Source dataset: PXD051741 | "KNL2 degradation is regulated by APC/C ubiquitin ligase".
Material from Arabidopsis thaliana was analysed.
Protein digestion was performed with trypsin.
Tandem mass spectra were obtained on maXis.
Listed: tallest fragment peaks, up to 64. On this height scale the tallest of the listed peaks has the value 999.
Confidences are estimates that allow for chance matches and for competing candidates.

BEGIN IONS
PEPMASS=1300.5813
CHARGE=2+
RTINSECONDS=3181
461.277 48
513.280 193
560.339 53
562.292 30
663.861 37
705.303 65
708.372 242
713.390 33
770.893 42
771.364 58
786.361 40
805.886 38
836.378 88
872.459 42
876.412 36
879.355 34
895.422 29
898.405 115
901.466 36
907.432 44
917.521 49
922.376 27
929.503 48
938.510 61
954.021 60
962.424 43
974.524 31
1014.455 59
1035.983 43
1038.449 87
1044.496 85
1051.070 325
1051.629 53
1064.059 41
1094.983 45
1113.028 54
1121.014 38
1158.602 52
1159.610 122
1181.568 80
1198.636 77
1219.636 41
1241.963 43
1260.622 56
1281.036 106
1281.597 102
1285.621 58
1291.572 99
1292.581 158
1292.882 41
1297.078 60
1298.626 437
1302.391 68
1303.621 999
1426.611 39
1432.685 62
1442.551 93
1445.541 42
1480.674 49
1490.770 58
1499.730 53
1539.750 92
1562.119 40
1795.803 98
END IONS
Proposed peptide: DSPIYESM(+15.99)VEC(+57.02)DPSGPLM(+15.99)VNVTK
Posterior probability: 0.90
Chemical formula: C109H174N26O41S3 | Calculated monoisotopic mass: 2599.1492 Da | Precursor mass error: -0.4 ppm | Matched intensity: 10% | Neutral mass: 2599.148 Da
Annotation: y4 = 461.277, y5 = 560.339, b6 = 705.303, y8 = 917.521, y9 = 974.524, b9 = 1038.449, y11 = 1158.602, prec-H2O^2 = 1291.572, b12 = 1442.551